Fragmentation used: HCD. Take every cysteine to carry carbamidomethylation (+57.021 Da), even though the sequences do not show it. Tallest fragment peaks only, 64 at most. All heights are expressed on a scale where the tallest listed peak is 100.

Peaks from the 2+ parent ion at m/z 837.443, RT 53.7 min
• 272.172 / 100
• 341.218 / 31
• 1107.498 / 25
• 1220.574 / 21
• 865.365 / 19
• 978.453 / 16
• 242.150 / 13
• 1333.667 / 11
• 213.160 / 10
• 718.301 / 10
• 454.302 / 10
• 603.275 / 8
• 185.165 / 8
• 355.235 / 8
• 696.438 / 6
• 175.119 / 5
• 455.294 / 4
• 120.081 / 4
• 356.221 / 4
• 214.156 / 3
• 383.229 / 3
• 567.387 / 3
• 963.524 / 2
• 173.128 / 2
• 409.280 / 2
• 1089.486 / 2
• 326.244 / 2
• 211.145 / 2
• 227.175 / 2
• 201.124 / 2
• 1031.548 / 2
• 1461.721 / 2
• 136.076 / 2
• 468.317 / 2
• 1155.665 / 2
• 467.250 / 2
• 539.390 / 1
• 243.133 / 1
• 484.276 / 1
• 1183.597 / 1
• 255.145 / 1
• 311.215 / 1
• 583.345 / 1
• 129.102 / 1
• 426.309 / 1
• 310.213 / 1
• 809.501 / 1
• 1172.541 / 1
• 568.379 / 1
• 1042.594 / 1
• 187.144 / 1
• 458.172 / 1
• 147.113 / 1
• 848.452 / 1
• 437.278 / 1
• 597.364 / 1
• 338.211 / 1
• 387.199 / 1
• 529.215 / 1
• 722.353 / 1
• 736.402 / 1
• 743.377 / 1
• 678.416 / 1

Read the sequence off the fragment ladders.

With m/z 837.443 and charge 2+, the precursor has a neutral mass of 1672.871 Da.

y-ion ladder, read starting at the C-terminus, from H2O plus a proton (19.018):
y1 175.119: +156.101 = R
y2 272.172: +97.053 = P
y3 387.199: +115.027 = D
y5 603.275: +216.076 = a gap that could be D + T, or E + S
y6 718.301: +115.026 = D
y7 865.365: +147.064 = F
y8 978.453: +113.088 = L/I
y9 1107.498: +129.045 = E
y10 1220.574: +113.076 = L/I
y11 1333.667: +113.093 = L/I
y12 1461.721: +128.054 = Q
Beyond the last y ion, up to the whole peptide (MH+): 212.16 = a gap that could be L/I + V

b series (read from the N-terminus; start 1.007, a proton):
b2 213.160: +212.153 = a gap that could be L/I + V
b3 341.218: +128.058 = Q
b4 454.302: +113.084 = L/I
b5 567.387: +113.085 = L/I

That gives (212.153 Da)QLLELFD(216.076 Da)DPR; these steps do not settle the rest. L = Leu or Ile.

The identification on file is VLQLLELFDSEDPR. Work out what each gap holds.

VL accounts for the 212.153 gap (calc. 212.152).
SE accounts for the 216.076 gap (calc. 216.075).
Peptide mass: 1672.867 Da (calculated).

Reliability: confident, 99%
Peaks accounted for: y(2) (272.172), b(3) (341.218), y(9) (1107.498), y(10) (1220.574), y(7) (865.365), y(8) (978.453), internal-LQ (242.150), y(11) (1333.667), b(2) (213.160), y(6) (718.301), b(4) (454.302), y(5) (603.275), a(2) (185.165), internal-LQL (355.235), y(1) (175.119), imm. F (120.081), internal-LLE (356.221), internal-LQ-CO (214.156), b(5) (567.387), y(9)-H2O (1089.486), internal-LL (227.175), y(12) (1461.721), internal-LQLL (468.317), a(5) (539.390), internal-LE (243.133), internal-QLLE (484.276), y(2)-NH3 (255.145), a(4) (426.309), b(4)-NH3 (437.278), y(3) (387.199), y(12)-H2O²⁺ (722.353), b(6)-H2O (678.416)